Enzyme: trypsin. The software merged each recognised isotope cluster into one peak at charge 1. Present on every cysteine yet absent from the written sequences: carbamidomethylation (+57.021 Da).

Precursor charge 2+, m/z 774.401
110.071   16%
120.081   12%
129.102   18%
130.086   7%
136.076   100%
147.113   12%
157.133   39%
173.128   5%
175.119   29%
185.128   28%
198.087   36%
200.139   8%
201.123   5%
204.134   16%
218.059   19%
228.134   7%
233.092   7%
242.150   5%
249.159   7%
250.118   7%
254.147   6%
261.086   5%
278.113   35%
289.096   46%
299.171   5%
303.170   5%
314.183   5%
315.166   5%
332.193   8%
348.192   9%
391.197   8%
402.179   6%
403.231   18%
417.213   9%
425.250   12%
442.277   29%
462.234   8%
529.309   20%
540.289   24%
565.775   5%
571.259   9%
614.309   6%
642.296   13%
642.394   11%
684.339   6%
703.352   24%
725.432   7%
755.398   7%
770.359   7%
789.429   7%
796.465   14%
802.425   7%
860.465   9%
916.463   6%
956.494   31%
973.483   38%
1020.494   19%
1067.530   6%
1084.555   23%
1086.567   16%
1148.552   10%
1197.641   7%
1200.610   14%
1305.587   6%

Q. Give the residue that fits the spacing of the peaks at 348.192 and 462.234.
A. The step is 114.042; asparagine (N) has residue mass 114.043 and matches it.

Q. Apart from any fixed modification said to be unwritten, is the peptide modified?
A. Negative.

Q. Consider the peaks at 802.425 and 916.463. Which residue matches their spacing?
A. Gap of 114.038 observed, consistent with residue mass 114.043 for asparagine (N).

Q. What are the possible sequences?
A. {"ALYNLGNVYHAQGK": "very high"}

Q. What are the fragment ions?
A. 110.071 = imm(H); 129.102 = y1-H2O+; 130.086 = y1-NH3+; 136.076 = imm(Y); 147.113 = y1+; 157.133 = a2+; 185.128 = b2+; 200.139 = NL-CO internal; 204.134 = y2+; 228.134 = NL internal; 250.118 = YN-CO internal; 278.113 = YN internal; 314.183 = y3-H2O+; 315.166 = y3-NH3+; 332.193 = y3+; 348.192 = b3+; 391.197 = LYN internal; 403.231 = y4+; 462.234 = b4+; 540.289 = y5+; 703.352 = y6+; 802.425 = y7+; 916.463 = y8+; 973.483 = y9+; 1086.567 = y10+; 1200.610 = y11+

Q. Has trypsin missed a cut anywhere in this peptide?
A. Count: 0.

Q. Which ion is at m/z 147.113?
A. The ion at m/z 147.113 is y1+, corresponding to the last residue (K), charge 1+.